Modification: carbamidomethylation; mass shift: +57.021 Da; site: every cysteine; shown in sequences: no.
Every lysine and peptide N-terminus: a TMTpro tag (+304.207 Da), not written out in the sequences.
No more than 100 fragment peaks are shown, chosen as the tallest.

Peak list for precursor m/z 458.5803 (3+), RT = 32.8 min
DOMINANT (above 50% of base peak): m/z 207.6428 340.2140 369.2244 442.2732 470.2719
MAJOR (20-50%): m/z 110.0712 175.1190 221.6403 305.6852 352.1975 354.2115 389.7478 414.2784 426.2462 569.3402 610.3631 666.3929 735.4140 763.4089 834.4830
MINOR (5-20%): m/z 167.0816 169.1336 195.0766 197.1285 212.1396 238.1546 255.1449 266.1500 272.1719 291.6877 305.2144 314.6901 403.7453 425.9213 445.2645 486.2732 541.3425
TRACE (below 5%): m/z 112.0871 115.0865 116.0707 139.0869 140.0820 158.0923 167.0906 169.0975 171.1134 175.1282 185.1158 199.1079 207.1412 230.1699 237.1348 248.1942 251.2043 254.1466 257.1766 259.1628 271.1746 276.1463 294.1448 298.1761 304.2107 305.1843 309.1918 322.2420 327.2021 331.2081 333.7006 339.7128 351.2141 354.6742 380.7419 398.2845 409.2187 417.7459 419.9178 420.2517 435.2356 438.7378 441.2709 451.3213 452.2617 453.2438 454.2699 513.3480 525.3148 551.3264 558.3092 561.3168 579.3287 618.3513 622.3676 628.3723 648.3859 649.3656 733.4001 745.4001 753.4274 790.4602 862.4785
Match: HVS(ph)PVTPPR (prob. 0.99)
Modified residues: phosphorylation on S3
Monoisotopic mass: 1372.7189 Da
Precursor error: +0.1 ppm
Matched intensity: 67%
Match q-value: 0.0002
Protein match: Disintegrin and metalloproteinase domain-containing protein 9 (ADAM9, Q13443)
Residues: 756-764
Organism: Homo sapiens
Residues whose order the peaks leave open: none
Annotation: [(442.2732, "b1"), (470.2719, "y4"), (369.2244, "y3"), (666.3929, "y6"), (305.6852, "b3-H3PO4++"), (610.3631, "b3-H3PO4"), (221.6403, "b1++"), (414.2784, "a1"), (569.3402, "y5"), (352.1975, "y3-NH3"), (354.2115, "b4-H3PO4++"), (175.1190, "y1"), (110.0712, "imm(H)"), (834.4830, "y8-H3PO4"), (735.4140, "y7-H3PO4"), (169.1336, "internal PV-CO"), (305.2144, "cleaved tag"), (425.9213, "precursor-H3PO4+++"), (255.1449, "y2-NH3"), (272.1719, "y2"), (403.7453, "b5-H3PO4++"), (541.3425, "b2"), (197.1285, "internal PV"), (452.2617, "y4-H2O"), (453.2438, "y4-NH3"), (199.1079, "internal TP"), (351.2141, "y3-H2O"), (417.7459, "y8-H3PO4++"), (333.7006, "y6++"), (551.3264, "y5-H2O"), (185.1158, "y3++"), (171.1134, "internal TP-CO"), (112.0871, "imm(R-NH3)"), (454.2699, "b6-H3PO4++"), (354.6742, "b3++"), (271.1746, "b2++"), (648.3859, "y6-H2O"), (513.3480, "a2"), (298.1761, "internal PVT"), (649.3656, "y6-NH3"), (158.0923, "y1-NH3")]

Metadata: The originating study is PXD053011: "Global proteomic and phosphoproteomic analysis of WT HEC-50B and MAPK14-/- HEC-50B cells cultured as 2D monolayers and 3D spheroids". The biological material was derived from Homo sapiens. Experimental condition: strain: HEC-50B; material: cells; time: 12 days culture; extract: phosphopeptides (Fe-NTA enrichment); mixed conditions: wild type and MAPK14 knockout, 2D monolayer and 3D spheroid; fraction: 4. enzyme=trypsin. Instrument: Orbitrap Exploris 480; fragmentation: HCD.